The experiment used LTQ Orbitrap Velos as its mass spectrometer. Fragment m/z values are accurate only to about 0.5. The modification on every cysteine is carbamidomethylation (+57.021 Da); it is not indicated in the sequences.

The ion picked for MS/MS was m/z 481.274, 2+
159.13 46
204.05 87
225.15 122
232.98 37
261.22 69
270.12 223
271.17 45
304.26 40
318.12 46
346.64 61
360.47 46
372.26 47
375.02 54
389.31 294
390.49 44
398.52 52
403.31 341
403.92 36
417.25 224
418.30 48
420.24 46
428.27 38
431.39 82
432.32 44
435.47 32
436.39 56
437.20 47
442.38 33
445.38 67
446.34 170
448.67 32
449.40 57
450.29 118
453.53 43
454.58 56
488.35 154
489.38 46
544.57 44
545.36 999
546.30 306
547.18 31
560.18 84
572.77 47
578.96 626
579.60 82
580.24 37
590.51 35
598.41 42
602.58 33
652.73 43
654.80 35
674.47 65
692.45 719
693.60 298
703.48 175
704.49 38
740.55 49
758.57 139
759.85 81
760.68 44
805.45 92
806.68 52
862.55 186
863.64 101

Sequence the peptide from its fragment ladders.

The 2+ precursor ion, m/z 481.274, has neutral mass 960.533 Da.

y series, read from the C-terminus, starting from water plus a proton (19.018):
y2 304.26: +285.24 = a mass that would fit E + R, or V + W
y4 545.36: +241.10 = a mass that would fit K/Q + L/I
y5 692.45: +147.09 = F
y6 805.45: +113.00 = L/I
y7 862.55: +57.10 = G
From the last y ion to the intact peptide (MH+): 98.99 = V

b-ion ladder, read starting at the N-terminus, from a single proton (1.007):
b? 270.12: +269.11 = a mass that would fit L/I + R
b? 417.25: +147.13 = F
b? 488.35: +71.10 = A
(MH+ - H2O) less the final b ion: 455.18 = a stretch of undetermined residues

The complement of y 304.26 lies 169.94 from b 488.35: a mass that would fit A + V, or G + L/I

Together the steps give VGLFA[gap 169.94][gap 285.24], with each open stretch written as its mass. Read L as L or I.

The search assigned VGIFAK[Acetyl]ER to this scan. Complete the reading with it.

169.94: K[Acetyl], 170.106 by calculation
285.24: ER, 285.144 by calculation
Its calculated mass is 960.539 Da, and the precursor gives 960.533.

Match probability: 99%
Annotated peaks: y2 = 304.26 | y4 = 545.36 | y5 = 692.45 | y6 = 805.45 | y6++ = 403.31 | y7 = 862.55 | b3 = 270.12 | b4 = 417.25 | b5 = 488.35 | y5-H2O = 674.47 | a4 = 389.31 | b4 M+1 = 418.30 | b5 M+1 = 489.38 | y4 M+1 = 546.30 | y5 M+1 = 693.60 | y7 M+1 = 863.64